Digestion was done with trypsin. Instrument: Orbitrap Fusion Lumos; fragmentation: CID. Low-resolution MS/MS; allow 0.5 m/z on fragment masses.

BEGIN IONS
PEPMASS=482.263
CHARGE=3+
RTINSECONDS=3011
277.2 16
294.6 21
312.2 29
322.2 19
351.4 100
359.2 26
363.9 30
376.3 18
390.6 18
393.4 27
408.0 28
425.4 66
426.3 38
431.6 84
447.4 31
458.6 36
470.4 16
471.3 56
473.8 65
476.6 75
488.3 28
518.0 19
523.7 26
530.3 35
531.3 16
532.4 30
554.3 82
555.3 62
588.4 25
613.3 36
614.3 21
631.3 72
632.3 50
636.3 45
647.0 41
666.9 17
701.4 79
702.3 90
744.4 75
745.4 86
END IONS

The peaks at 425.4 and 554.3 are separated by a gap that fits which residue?
Gap: 128.9 | Match: glutamate (E) | Residue mass: 129.0

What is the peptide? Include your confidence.
(tmt)-NGETLFELHR
How sure: 0.99

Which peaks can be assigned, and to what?
312.2  y2
425.4  y3
554.3  y4
701.4  y5
351.4  y5 2+
408.0  y6 2+
458.6  y7 2+
530.3  b3
631.3  b4
744.4  b5
636.3  b9 2+
613.3  b4-H2O
363.9  b5-H2O 2+
531.3  b3 M+1

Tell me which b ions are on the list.
b3, b4, b5 and b9.

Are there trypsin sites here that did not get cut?
Zero.

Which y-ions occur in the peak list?
y2, y3, y4, y5, y6 and y7.